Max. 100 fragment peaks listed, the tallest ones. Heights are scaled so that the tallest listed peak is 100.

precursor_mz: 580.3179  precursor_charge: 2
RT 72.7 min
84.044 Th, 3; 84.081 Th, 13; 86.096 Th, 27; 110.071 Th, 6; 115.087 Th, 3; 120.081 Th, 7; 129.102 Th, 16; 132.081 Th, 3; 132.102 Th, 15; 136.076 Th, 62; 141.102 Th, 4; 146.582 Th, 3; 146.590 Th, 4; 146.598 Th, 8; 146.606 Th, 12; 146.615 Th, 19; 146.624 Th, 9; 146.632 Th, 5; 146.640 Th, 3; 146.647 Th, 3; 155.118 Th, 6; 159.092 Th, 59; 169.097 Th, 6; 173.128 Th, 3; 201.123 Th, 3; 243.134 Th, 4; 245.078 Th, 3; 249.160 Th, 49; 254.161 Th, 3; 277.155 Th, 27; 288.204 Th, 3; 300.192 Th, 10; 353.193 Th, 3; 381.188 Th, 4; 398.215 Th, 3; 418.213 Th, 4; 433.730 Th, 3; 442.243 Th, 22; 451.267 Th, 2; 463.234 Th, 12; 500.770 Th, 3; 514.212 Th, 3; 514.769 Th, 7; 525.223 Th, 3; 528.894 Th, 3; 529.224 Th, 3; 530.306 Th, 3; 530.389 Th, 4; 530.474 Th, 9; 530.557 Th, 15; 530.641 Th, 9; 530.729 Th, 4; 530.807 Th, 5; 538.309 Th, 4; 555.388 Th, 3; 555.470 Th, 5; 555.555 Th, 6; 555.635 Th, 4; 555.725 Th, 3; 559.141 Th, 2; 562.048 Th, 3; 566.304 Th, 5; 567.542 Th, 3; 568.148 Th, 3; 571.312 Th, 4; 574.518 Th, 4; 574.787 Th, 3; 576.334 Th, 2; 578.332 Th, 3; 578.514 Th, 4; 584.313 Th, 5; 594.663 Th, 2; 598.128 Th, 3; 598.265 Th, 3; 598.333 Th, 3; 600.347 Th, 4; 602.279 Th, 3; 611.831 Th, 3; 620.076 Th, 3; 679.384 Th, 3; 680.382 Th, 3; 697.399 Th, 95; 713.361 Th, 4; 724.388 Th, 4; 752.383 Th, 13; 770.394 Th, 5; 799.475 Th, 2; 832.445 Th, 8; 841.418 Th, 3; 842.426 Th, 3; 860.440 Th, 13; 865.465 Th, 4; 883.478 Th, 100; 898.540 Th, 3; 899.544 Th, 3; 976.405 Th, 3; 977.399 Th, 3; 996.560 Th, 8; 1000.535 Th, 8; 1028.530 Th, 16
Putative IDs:
1. YLWPRGSPAL | 0.99
Elemental formula: C56H82N14O13 | Mass error: +2.3 ppm | Share of listed intensity explained: 63% | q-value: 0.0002 | Neutral mass: 1158.621 Da | Order taken from the database: R5-S7, P8-A9
Fragment matches: 132.102 -> y1 +L, 300.192 -> y3 +PA, 600.347 -> y6 +RGS, 697.399 -> y7 +P, 883.478 -> y8 +W, 442.243 -> y8^2, 996.560 -> y9 +L, 277.155 -> b2 +YL, 463.234 -> b3 +W, 860.440 -> b7, 1028.530 -> b9 +PA, 514.769 -> b9^2, 679.384 -> y7-H2O, 865.465 -> y8-H2O, 433.730 -> y8-NH3^2, 842.426 -> b7-H2O, 249.160 -> a2, 832.445 -> a7, 1000.535 -> a9, 571.312 -> parent-H2O^2, 141.102 -> int PA-CO, 169.097 -> int PA, 254.161 -> int PR, 398.215 -> int PRGS, 566.304 -> int PRGSPA, 86.096 -> L/I immonium, 136.076 -> Y immonium, 159.092 -> W immonium

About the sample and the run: The sample was sourced from Homo sapiens. Sample details: run type: fraction series; strain: SK-N-MC expressing HLA-A*02:01; material: cells; health: Ewing sarcoma; treatment: interferon gamma; dose: 100 IU/mL; time: 24 h; extract: HLA class I peptides (bb7.2 immunoprecipitation); fraction: 5. Take into account that no protease digestion was applied to these peptides. Acquisition: HCD on Orbitrap Fusion.